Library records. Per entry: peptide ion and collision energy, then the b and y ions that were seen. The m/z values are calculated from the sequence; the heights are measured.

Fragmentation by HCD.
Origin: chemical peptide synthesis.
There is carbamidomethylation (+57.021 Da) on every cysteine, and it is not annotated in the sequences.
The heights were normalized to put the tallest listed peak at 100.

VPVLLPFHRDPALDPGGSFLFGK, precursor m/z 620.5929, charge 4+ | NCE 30
> 147.113 (5) = y1
> 197.128 (19) = b2
> 204.134 (10) = y2
> 296.197 (6) = b3
> 351.203 (11) = y3
> 409.281 (11) = b4
> 448.259 (2) = b12^3+
> 455.245 (100) = y9^2+
> 464.287 (7) = y4
> 512.759 (7) = y10^2+
> 522.365 (10) = b5
> 524.296 (12) = b14^3+
> 587.840 (2) = b10^2+
> 611.355 (8) = y5
> 653.336 (5) = y18^3+
> 653.346 (5) = y13^2+
> 671.885 (14) = b12^2+
> 698.387 (5) = y6
> 728.427 (6) = b13^2+
> 755.409 (16) = y7
> 761.748 (2) = y21^3+
> 785.941 (40) = b14^2+
> 788.910 (2) = y15^2+
> 794.099 (4) = y22^3+
> 812.430 (34) = y8
> 891.489 (5) = b17^2+
> 909.483 (36) = y9
> 979.500 (7) = y18^2+
> 1024.510 (4) = y10

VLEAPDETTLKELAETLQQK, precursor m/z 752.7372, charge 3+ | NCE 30
> 147.113 (3) = y1
> 213.160 (59) = b2
> 275.171 (7) = y2
> 342.202 (23) = b3
> 403.230 (5) = y3
> 413.239 (8) = b4
> 516.314 (3) = y4
> 594.335 (3) = y10^2+
> 617.362 (9) = y5
> 746.404 (7) = y6
> 751.925 (5) = y13^2+
> 816.446 (9) = y14^2+
> 817.441 (16) = y7
> 873.960 (4) = y15^2+
> 922.486 (100) = y16^2+
> 930.525 (7) = y8
> 958.005 (54) = y17^2+
> 1022.526 (96) = y18^2+
> 1059.568 (9) = y9
> 1079.068 (12) = y19^2+
> 1187.663 (7) = y10
> 1300.747 (3) = y11
> 1401.795 (2) = y12

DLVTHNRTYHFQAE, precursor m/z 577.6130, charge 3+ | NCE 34
> 148.060 (81) = y1
> 219.098 (41) = y2
> 229.118 (100) = b2
> 328.187 (12) = b3
> 418.722 (3) = b7^2+
> 429.234 (5) = b4
> 469.246 (7) = b8^2+
> 494.225 (8) = y4
> 550.778 (13) = b9^2+
> 566.293 (3) = b5
> 583.273 (4) = y9^2+
> 619.307 (92) = b10^2+
> 631.283 (9) = y5
> 651.802 (18) = y10^2+
> 692.841 (28) = b11^2+
> 702.326 (40) = y11^2+
> 751.860 (35) = y12^2+
> 756.871 (21) = b12^2+
> 792.389 (4) = b13^2+
> 937.485 (3) = b8
> 1100.548 (20) = b9
> 1165.538 (5) = y9

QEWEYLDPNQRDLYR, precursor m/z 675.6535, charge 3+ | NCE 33
> 175.119 (5) = y1
> 258.108 (4) = b2
> 338.182 (1) = y2
> 361.701 (1) = y5^2+
> 425.730 (1) = y6^2+
> 444.188 (1) = b3
> 451.266 (7) = y3
> 482.752 (1) = y7^2+
> 531.278 (100) = y8^2+
> 566.293 (1) = y4
> 573.230 (1) = b4
> 588.791 (5) = y9^2+
> 645.333 (7) = y10^2+
> 726.865 (16) = y11^2+
> 791.386 (10) = y12^2+
> 884.426 (11) = y13^2+
> 948.947 (1) = y14^2+
> 964.496 (1) = y7
> 1061.549 (1) = y8

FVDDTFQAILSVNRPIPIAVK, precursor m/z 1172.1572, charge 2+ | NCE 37
> 147.113 (53) = y1
> 246.181 (31) = y2
> 247.144 (42) = b2
> 317.218 (36) = y3
> 362.171 (16) = b3
> 477.198 (21) = b4
> 527.355 (65) = y5
> 578.246 (20) = b5
> 893.593 (18) = y8
> 1007.636 (25) = y9
> 1106.704 (20) = y10
> 1193.736 (72) = y11
> 1306.821 (100) = y12
> 1419.905 (82) = y13
> 1490.942 (60) = y14
> 1619.000 (38) = y15
> 1766.069 (19) = y16

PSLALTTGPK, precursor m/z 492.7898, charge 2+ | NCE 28
> 147.113 (3) = y1
> 185.092 (65) = b2
> 244.166 (6) = y2
> 298.176 (22) = b3
> 301.187 (8) = y3
> 369.213 (20) = b4
> 400.747 (2) = y8^2+
> 402.235 (7) = y4
> 444.263 (1) = y9^2+
> 482.297 (5) = b5
> 503.282 (23) = y5
> 583.345 (1) = b6
> 616.366 (42) = y6
> 687.404 (78) = y7
> 800.488 (80) = y8
> 838.467 (1) = b9
> 887.520 (100) = y9